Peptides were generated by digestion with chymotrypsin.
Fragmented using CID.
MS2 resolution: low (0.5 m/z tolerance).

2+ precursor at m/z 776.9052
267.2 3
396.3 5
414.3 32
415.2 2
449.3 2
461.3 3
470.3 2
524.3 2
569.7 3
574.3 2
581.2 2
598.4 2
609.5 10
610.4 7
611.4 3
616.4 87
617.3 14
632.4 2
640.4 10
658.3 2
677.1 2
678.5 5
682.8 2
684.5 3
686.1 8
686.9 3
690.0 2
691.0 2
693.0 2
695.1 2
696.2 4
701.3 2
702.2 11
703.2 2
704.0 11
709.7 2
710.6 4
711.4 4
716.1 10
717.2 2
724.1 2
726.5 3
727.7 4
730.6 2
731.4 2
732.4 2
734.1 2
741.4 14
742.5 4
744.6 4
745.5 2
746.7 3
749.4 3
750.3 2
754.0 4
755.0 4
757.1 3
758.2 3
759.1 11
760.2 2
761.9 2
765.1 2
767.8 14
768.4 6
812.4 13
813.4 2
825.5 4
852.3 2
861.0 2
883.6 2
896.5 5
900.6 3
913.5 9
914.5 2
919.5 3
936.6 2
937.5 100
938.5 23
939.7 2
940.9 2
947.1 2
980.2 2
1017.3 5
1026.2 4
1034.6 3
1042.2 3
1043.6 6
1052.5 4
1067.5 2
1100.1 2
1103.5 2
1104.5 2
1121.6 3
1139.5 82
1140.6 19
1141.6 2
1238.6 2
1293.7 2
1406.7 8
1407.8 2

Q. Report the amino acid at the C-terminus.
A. Glutamine, written Q.

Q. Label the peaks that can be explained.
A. 616.4 y(6), 812.4 y(8), 913.5 y(9), 1139.5 y(11), 1238.6 y(12), 414.3 b(3), 640.4 b(5), 741.4 b(6), 937.5 b(8), 1034.6 b(9), 1293.7 b(12), 704.0 b(13) 2+, 598.4 y(6)-H2O, 896.5 y(9)-NH3, 1121.6 y(11)-H2O, 396.3 b(3)-H2O, 919.5 b(8)-H2O, 767.8 precursor-H2O 2+, 415.2 b(3) isotope, 617.3 y(6) isotope, 742.5 b(6) isotope, 813.4 y(8) isotope, 914.5 y(9) isotope, 938.5 b(8) isotope, 1140.6 y(11) isotope

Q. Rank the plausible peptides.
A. KWVPETPVPGSDLQ
Estimated confidence: almost certain

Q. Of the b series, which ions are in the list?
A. b3, b5, b6, b8, b9, b12 and b13.